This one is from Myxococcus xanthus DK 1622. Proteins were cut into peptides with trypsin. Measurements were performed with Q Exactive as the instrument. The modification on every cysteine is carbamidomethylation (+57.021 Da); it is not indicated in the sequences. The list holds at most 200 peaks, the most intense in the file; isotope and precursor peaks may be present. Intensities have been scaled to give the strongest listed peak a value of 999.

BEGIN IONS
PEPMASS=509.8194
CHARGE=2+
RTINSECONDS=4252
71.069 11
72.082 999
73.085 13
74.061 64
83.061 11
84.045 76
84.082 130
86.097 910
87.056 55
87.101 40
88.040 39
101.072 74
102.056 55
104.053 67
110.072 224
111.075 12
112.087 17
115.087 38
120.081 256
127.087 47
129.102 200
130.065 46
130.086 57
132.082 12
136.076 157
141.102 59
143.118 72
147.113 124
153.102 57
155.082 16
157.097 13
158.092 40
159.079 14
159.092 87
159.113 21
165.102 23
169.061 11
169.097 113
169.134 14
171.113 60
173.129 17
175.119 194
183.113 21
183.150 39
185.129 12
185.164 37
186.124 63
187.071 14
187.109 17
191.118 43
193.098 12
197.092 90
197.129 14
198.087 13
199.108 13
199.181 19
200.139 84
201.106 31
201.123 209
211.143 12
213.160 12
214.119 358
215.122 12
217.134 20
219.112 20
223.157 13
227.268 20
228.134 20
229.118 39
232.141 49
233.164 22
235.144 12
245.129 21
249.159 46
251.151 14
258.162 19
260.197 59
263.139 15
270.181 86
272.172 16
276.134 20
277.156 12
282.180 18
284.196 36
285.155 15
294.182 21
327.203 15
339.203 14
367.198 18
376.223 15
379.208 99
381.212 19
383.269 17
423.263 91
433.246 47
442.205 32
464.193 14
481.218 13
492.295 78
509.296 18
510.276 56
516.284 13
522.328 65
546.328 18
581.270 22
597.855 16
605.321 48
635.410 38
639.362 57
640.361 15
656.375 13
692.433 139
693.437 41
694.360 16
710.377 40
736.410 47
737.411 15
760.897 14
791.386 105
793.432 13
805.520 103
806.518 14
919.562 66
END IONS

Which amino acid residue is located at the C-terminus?
The residue is lysine (K).

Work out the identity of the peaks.
147.113: y1, 260.197: y2, 423.263: y3, 522.328: y4, 635.410: y5, 692.433: y6, 805.520: y7, 919.562: y8, 214.119: b2, 327.203: b3, 129.102: y1-18, 130.086: y1-17, 197.092: b2-17, 367.198: b4-17, 186.124: a2, 143.118: int LG-28, 171.113: int LG, 185.164: int LV-28, 200.139: int NL-28, 213.160: int LV, 228.134: int NL, 235.144: int VY-28, 249.159: int YL-28, 263.139: int VY, 270.181: int GLV, 277.156: int YL, 284.196: int LGL, 285.155: int NLG, 376.223: int LVY, 433.246: int GLVY, 72.082: Imm-V, 84.082: Imm-K-17, 86.097: Imm-L/I, 87.056: Imm-N, 136.076: Imm-Y, 73.085: Imm-V 13C, 87.101: Imm-L/I 13C, 215.122: b2 13C, 693.437: y6 13C, 806.518: y7 13C

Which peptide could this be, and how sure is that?
1. VNLGLVYLK (0.99)

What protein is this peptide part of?
TPR domain protein (MXAN_4627, Q1D3I0), residues 90 to 98.

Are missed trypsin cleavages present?
No missed cleavages.

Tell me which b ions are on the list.
b2 and b3.